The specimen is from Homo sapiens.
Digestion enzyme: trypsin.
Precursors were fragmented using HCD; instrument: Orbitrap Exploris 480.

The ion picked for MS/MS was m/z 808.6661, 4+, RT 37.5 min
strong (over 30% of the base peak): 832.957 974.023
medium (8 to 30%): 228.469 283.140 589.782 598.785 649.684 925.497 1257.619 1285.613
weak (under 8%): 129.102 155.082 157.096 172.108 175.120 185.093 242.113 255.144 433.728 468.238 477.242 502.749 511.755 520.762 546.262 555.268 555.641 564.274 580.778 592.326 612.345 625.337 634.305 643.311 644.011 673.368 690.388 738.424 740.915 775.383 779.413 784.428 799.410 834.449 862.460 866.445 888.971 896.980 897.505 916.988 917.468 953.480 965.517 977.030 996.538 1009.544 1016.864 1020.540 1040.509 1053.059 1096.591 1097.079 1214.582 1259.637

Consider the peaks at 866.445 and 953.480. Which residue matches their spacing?
Spacing 87.035 -> serine (S), residue mass 87.032.

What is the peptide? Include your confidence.
1. SPGVRQPGSSSSSAPGQPSTGVARPTVSSGPVPR 99%

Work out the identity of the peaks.
175.120 y1 | 612.345 y6 | 996.538 y10 | 690.388 y14²⁺ | 740.915 y15²⁺ | 784.428 y16²⁺ | 832.957 y17²⁺ | 555.641 y17³⁺ | 896.980 y18²⁺ | 925.497 y19²⁺ | 974.023 y20²⁺ | 649.684 y20³⁺ | 1009.544 y21²⁺ | 673.368 y21³⁺ | 1053.059 y22²⁺ | 185.093 b2 | 242.113 b3 | 625.337 b6 | 779.413 b8 | 866.445 b9 | 433.728 b9²⁺ | 953.480 b10 | 477.242 b10²⁺ | 1040.509 b11 | 520.762 b11²⁺ | 564.274 b12²⁺ | 1214.582 b13 | 1285.613 b14 | 643.311 b14²⁺ | 255.144 y2-NH3 | 916.988 y19-NH3²⁺ | 965.517 y20-NH3²⁺ | 468.238 b10-H2O²⁺ | 511.755 b11-H2O²⁺ | 555.268 b12-H2O²⁺ | 598.785 b13-H2O²⁺ | 634.305 b14-H2O²⁺ | 157.096 a2 | 1257.619 a14 | 155.082 PG internal | 283.140 QPG internal